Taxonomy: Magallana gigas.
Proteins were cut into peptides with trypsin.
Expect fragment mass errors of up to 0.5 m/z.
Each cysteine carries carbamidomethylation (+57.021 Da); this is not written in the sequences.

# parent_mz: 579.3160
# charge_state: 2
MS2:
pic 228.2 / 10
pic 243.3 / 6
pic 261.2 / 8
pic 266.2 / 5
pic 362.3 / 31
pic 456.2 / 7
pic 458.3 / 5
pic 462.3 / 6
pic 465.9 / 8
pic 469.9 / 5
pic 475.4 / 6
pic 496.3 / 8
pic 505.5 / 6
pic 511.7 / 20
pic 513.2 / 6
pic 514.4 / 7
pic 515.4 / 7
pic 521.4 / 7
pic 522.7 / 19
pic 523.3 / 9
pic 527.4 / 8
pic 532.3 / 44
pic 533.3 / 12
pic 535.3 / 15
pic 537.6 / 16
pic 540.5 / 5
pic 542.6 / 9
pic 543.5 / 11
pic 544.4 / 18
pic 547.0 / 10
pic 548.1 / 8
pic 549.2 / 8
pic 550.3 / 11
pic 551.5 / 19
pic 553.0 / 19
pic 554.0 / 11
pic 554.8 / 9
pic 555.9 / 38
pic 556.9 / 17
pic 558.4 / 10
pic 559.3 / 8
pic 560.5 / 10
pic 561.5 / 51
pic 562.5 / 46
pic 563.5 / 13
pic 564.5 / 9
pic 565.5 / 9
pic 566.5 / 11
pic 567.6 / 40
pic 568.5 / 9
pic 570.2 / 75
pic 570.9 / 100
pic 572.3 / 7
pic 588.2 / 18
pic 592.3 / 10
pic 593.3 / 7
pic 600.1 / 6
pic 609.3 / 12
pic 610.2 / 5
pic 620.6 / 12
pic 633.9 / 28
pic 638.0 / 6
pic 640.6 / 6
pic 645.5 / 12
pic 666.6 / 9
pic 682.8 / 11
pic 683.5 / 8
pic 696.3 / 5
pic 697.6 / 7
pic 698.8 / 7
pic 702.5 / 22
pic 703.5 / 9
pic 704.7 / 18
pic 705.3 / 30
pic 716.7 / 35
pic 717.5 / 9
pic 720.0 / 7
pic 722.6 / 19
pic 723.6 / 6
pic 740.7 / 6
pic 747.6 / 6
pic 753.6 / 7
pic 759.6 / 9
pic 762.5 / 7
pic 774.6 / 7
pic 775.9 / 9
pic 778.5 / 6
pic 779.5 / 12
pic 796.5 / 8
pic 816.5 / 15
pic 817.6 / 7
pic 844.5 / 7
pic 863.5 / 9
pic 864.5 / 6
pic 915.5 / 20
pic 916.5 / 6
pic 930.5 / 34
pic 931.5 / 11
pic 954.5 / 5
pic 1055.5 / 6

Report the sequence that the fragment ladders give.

Precursor m/z = 579.3160, charge = 2+, neutral mass = 1156.617 Da.

With water plus a proton (19.018) as the starting point, the y ladder from the C-terminus reads:
y? 261.2: +242.2 = tentatively E + L/I, or K/Q + N, order unknown
y? 362.3: +101.1 = T
y? 475.4: +113.1 = L/I
y? 532.3: +56.9 = G
y? 645.5: +113.2 = L/I
y? 702.5: +57.0 = G
y? 816.5: +114.0 = N
y? 930.5: +114.0 = N
From: last y ion; to: whole peptide (MH+); difference: 227.1 = tentatively A + R, or K/Q + V, or L/I + N, order unknown

Series: b; read from: N-terminus; start: a proton (1.007):
b2 228.2: +227.2 = tentatively A + R, or K/Q + V, or L/I + N, order unknown
b4 456.2: +228.0 = tentatively D + L/I, or E + V, or M + P, or N + N, order unknown
b? 796.5: +340.3 = residues left unassigned
b? 954.5: +158.0 = tentatively A + S, or G + T, order unknown
From the end of the b ladder to the whole peptide (MH+, less water): 185.1 = tentatively A + N, or G + K/Q, order unknown

Given the precursor mass, the b ion at 954.5 and the y ion at 261.2 break bonds that are 57.1 apart: G

So far the sequence reads [gap 227.2]NNGLGLTG[gap 185.1], with masses in place of the unread parts. Mass does not tell L from I, so L stands for either.

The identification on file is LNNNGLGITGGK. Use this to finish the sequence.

227.2 Da is LN, whose residues add up to 227.127.
185.1 Da is GK, whose residues add up to 185.116.
Total: 1156.620 Da calculated, 1156.617 Da from the precursor.

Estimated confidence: 99%
Fragment matches: 228.2 = b2, 261.2 = y3, 362.3 = y4, 456.2 = b4, 458.3 = y5-NH3, 465.9 = y10^2+, 475.4 = y5, 496.3 = b5-NH3, 514.4 = y6-H2O, 532.3 = y6, 533.3 = y6 M+1, 570.2 = parent-H2O^2+, 609.3 = b6-NH3, 610.2 = b6-NH3 M+1, 645.5 = y7, 702.5 = y8, 703.5 = y8 M+1, 778.5 = b8-H2O, 779.5 = b8-NH3, 796.5 = b8, 816.5 = y9, 817.6 = y9 M+1, 930.5 = y10, 931.5 = y10 M+1, 954.5 = b10